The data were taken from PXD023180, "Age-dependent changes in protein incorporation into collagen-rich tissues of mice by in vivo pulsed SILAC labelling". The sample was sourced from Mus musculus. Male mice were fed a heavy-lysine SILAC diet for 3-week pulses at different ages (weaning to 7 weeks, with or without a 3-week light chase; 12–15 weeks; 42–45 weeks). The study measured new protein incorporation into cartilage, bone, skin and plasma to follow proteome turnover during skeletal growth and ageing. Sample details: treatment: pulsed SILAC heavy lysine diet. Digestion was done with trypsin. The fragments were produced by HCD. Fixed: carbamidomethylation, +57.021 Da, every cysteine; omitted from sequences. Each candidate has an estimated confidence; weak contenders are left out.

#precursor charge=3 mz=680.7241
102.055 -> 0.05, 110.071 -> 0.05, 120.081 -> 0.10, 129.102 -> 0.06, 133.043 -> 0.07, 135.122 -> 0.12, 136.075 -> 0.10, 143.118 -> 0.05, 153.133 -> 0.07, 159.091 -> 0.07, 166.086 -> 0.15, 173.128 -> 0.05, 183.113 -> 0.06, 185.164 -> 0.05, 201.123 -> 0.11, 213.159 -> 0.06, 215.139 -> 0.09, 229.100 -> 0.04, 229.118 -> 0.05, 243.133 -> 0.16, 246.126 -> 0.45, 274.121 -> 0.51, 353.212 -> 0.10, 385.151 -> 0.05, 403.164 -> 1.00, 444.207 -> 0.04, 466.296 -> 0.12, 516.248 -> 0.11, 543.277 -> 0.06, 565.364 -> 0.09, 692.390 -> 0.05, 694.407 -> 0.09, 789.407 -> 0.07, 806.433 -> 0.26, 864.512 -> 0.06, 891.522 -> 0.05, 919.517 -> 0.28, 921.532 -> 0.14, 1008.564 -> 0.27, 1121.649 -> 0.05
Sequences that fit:
1) K(+6)LELSDNIISGGLEVLAEK(+6), probability 99%
Modified residues: a heavy SILAC label on K1 and a heavy SILAC label on K19
Molecular formula: C77[13C]12H154N22O31
Calculated mass: 2039.1553 Da
Explained intensity: 34%
Cleavages seen: 11 of 18
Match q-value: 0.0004
Source protein: Acidic leucine-rich nuclear phosphoprotein 32 family member E (Anp32e, P97822)
Residues: 68-86
Species: Mus musculus
Neutral mass: 2039.150 Da
Residues whose order the peaks leave open: K1-D6, G12-L13, A17-E18
Identified fragments: 102.055 (imm E) | 135.122 (y(1)-H2O) | 153.133 (y(1)) | 353.212 (y(3)) | 466.296 (y(4)) | 565.364 (y(5)) | 692.390 (b(6)) | 694.407 (y(6)) | 789.407 (b(7)-NH3) | 806.433 (b(7)) | 864.512 (y(8)) | 891.522 (a(8)) | 919.517 (b(8)) | 921.532 (y(9)) | 1008.564 (y(10)) | 1121.649 (y(11))